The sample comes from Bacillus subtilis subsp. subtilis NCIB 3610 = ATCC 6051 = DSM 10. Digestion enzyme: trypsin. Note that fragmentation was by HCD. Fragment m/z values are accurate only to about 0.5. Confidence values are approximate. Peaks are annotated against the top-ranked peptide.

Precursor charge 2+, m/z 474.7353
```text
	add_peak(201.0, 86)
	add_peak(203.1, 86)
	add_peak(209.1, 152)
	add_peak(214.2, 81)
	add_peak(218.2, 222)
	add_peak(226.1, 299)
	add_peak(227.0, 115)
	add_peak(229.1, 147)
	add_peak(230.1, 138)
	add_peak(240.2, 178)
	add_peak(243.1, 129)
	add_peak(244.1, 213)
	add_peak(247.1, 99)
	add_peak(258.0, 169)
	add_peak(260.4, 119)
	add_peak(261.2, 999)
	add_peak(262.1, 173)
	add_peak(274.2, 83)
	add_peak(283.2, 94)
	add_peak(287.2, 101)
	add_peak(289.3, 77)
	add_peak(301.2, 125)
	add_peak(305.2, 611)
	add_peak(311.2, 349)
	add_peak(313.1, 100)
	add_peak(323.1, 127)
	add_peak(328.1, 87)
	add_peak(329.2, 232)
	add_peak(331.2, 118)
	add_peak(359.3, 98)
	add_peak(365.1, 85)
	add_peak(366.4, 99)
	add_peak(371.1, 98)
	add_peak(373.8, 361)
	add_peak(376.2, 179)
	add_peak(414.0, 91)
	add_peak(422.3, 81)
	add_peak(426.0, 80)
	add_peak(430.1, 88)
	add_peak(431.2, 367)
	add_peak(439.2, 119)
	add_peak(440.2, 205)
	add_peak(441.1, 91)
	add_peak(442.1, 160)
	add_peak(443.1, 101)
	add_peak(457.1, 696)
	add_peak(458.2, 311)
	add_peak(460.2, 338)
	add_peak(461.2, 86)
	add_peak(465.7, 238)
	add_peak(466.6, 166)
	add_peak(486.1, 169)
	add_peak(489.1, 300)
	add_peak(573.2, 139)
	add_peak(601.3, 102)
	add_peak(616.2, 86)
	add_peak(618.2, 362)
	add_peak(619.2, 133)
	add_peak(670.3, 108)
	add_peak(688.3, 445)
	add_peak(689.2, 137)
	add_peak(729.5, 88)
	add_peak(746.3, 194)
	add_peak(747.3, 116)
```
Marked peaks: 261.2 -> y2 +NK | 376.2 -> y3 +D | 489.1 -> y4 +I | 618.2 -> y5 +E | 746.3 -> y6 +K | 373.8 -> y6++ | 431.2 -> y7++ +D | 203.1 -> b2 +SD | 331.2 -> b3 +K | 460.2 -> b4 +E | 573.2 -> b5 +I | 688.3 -> b6 +D | 243.1 -> y2-H2O | 313.1 -> b3-H2O | 442.1 -> b4-H2O | 670.3 -> b6-H2O | 465.7 -> p-H2O++ | 461.2 -> b4 M+1 | 619.2 -> y5 M+1 | 689.2 -> b6 M+1 | 747.3 -> y6 M+1
Potential peptides:
1) SDKEIDNK [0.99]
Mods: none; Theoretical neutral mass: 947.4560 Da; Mass error: +0.1 ppm; Intensity explained: 42%; Bonds covered: 6 of 7; From protein: Foldase protein PrsA (prsA, P24327); Location: 70-77; Species: Bacillus subtilis; Precursor neutral mass: 947.456 Da; Specificity: one end was not made by the enzyme